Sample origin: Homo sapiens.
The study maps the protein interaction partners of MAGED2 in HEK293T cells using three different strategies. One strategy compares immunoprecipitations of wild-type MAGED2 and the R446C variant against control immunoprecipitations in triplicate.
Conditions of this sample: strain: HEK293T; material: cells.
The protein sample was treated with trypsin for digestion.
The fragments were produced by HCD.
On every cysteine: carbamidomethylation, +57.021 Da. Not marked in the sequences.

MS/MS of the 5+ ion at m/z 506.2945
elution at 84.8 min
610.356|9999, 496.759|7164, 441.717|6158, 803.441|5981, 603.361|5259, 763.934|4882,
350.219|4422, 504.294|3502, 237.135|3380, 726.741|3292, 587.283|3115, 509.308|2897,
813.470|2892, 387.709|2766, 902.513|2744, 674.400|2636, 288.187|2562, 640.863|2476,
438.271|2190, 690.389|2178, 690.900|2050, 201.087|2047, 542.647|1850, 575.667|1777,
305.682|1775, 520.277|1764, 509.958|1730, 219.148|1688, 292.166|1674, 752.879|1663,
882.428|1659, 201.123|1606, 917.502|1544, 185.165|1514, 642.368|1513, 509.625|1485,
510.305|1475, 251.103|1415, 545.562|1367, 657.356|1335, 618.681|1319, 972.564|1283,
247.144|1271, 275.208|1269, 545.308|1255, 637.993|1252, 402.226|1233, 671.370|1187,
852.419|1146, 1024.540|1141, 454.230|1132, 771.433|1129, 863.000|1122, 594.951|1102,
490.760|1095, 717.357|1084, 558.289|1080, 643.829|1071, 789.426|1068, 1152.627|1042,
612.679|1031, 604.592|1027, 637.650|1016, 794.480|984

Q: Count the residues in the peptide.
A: 23 amino acid residues.

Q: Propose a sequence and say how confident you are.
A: LVHPGVAEVVFVKKDDAITAYKK
How sure: almost certain, 99%

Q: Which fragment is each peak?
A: {"185.165": "a2", "201.087": "AE internal", "219.148": "VF-CO internal", "237.135": "VH internal", "247.144": "VF internal", "275.208": "y2", "292.166": "YK internal", "305.682": "y5^2", "350.219": "b3", "402.226": "b8^2", "438.271": "y3", "454.230": "PGVAE internal", "504.294": "b5", "509.308": "y4", "509.625": "y13^3", "509.958": "y13^3 iso1", "542.647": "y14^3", "575.667": "y15^3", "603.361": "b6", "610.356": "y5", "618.681": "y16^3", "640.863": "y11^2", "642.368": "y17^3", "674.400": "b7", "726.741": "y20^3", "763.934": "y13^2", "794.480": "y7", "803.441": "b8", "813.470": "y14^2", "863.000": "y15^2", "902.513": "b9", "1024.540": "y9", "1152.627": "y10"}

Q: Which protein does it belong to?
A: Polymerase delta-interacting protein 3 (POLDIP3, Q9BY77), residues 311 to 333.